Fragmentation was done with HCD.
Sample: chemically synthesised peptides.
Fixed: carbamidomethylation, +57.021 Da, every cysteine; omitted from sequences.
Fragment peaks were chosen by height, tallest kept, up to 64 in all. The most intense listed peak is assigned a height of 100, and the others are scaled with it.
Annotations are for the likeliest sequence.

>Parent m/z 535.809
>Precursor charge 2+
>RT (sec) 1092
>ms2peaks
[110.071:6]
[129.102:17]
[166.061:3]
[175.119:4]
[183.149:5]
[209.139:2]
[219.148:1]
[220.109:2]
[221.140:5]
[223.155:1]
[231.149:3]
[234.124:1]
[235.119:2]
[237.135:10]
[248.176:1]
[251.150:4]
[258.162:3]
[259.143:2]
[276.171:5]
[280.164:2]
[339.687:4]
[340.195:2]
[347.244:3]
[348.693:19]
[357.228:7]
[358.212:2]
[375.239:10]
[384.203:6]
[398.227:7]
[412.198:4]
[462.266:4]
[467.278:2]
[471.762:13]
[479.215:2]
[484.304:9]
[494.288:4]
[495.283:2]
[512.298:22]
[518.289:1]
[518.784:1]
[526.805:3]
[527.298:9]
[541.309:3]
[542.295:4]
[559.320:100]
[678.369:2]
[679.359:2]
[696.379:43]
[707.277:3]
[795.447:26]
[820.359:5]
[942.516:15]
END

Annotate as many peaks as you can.
175.119 y_1 +R; 462.266 y_4 +SLS; 559.320 y_5 +P; 280.164 y_5++; 795.447 y_7 +VH; 398.227 y_7++; 942.516 y_8 +F; 471.762 y_8++; 276.171 b_2 +KF; 375.239 b_3 +V; 512.298 b_4 +H; 696.379 b_6 +PS; 348.693 b_6++; 541.309 y_5-H2O; 542.295 y_5-NH3; 258.162 b_2-H2O; 259.143 b_2-NH3; 357.228 b_3-H2O; 358.212 b_3-NH3; 494.288 b_4-H2O; 678.369 b_6-H2O; 679.359 b_6-NH3; 339.687 b_6-H2O++; 248.176 a_2; 347.244 a_3; 484.304 a_4; 526.805 precursor-H2O++; 527.298 precursor-NH3++; 209.139 VH-CO internal; 235.119 HP internal; 237.135 VH internal; 384.203 FVH internal; 110.071 imm(H)

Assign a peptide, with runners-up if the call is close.
KFVHPSLSR, 99%

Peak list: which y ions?
y1, y4, y5, y7 and y8.

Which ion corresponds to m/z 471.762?
The m/z 471.762 peak is y_8++, meaning the last 8 residues (FVHPSLSR), charge 2+.